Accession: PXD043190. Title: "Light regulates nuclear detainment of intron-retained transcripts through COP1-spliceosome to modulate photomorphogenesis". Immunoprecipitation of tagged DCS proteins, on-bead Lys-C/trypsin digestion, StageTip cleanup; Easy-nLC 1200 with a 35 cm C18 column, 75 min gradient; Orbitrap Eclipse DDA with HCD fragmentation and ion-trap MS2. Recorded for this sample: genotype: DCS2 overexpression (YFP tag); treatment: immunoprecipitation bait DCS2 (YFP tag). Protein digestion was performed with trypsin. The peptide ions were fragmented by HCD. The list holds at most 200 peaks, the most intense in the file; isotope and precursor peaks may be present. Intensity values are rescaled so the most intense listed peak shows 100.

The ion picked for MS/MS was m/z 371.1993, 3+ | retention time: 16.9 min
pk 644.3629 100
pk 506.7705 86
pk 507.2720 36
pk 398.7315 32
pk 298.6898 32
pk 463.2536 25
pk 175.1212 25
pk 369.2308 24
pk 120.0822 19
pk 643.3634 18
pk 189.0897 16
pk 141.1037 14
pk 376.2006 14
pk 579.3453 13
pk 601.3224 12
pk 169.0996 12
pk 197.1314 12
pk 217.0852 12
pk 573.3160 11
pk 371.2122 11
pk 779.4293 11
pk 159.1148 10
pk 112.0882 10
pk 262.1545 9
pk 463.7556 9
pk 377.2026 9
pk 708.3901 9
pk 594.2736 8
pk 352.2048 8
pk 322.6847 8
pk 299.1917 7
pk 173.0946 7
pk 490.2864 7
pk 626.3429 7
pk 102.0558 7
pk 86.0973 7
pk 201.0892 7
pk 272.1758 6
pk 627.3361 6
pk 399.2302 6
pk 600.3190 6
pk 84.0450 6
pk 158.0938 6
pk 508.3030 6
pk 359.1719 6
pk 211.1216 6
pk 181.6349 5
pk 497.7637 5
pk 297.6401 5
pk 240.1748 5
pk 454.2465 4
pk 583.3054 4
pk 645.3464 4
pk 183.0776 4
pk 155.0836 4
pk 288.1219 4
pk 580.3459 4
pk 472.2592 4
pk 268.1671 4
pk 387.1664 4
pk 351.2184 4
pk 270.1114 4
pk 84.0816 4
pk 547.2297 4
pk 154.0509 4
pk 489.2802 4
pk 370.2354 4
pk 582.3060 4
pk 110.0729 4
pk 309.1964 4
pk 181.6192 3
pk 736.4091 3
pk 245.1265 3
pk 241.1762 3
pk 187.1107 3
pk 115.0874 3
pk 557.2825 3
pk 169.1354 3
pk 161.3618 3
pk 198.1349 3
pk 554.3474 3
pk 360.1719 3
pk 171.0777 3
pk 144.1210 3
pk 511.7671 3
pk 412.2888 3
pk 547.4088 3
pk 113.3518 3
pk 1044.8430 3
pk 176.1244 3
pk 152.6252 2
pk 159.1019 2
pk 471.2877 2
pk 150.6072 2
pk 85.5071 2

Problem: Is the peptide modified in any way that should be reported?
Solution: No modifications to list.

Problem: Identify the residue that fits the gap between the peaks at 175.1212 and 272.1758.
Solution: A difference of 97.0546 is observed; it matches proline (P), residue mass 97.0528.

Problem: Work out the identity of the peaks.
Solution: 506.77 y9++, 507.27 y9++ iso1, 398.73 y7++, 298.69 y5++, 463.25 y8++, 175.12 y1+, 369.23 y3+, 189.09 internal SE-CO, 579.35 y5-NH3+, 169.10 b2-H2O+, 217.09 internal SE, 779.43 y7-NH3+, 159.11 a2+, 112.09 imm(R-NH3), 463.76 y8++ iso1, 708.39 y6-NH3+, 352.20 y3-NH3+, 299.19 y5++ iso1, 173.09 internal EA-CO, 102.06 imm(E), 201.09 internal EA, 272.18 y2+, 399.23 y7++ iso1, 84.05 imm(E-H2O), 158.09 y1-NH3+, 508.30 y4-NH3+, 497.76 y9-H2O++, 454.25 y8-H2O++, 183.08 internal EA-H2O, 288.12 internal SEA, 580.35 y5-NH3+ iso1, 351.22 y3-H2O+, 270.11 internal SEA-H2O, 370.24 y3+ iso1, 187.11 b2+, 176.12 y1+ iso1

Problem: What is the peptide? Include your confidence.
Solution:
* VSEAEARPPR	0.99

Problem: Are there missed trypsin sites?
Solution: No missed sites.

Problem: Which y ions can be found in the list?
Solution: y1, y2, y3, y5, y7, y8 and y9.

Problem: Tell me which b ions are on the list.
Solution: b2.

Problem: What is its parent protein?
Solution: 29 kDa ribonucleoprotein, chloroplastic (CP29A, Q43349), residues 330 to 339 (shared; other genes: 5).